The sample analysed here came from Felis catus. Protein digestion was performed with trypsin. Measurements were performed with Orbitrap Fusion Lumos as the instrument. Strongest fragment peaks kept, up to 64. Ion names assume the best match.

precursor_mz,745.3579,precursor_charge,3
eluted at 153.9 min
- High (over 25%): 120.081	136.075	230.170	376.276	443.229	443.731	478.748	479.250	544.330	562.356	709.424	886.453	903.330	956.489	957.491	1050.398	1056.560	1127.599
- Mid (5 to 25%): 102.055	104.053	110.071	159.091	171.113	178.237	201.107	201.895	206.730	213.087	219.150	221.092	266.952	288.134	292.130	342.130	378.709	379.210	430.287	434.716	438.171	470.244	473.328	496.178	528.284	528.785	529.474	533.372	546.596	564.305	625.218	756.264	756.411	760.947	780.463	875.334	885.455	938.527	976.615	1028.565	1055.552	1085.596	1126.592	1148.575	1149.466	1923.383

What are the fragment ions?
102.055 (immonium E), 104.053 (immonium M), 110.071 (immonium H), 120.081 (immonium F), 159.091 (immonium W), 230.170 (intact tag), 376.276 (y1), 496.178 (b5), 562.356 (y2), 625.218 (b6), 709.424 (y3), 756.264 (b7), 780.463 (y4), 875.334 (a8), 903.330 (b8), 938.527 (y6), 1050.398 (b9), 1085.596 (y7), 1149.466 (b10)

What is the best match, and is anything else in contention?
ADHGDEMFFVFGTAFWK[TMT6plex], high

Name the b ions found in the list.
b5, b6, b7, b8, b9 and b10.

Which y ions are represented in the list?
y1, y2, y3, y4, y6 and y7.

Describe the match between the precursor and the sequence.
That is an error of +0.6 ppm, since the calculated m/z is 745.3575.

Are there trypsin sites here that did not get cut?
None.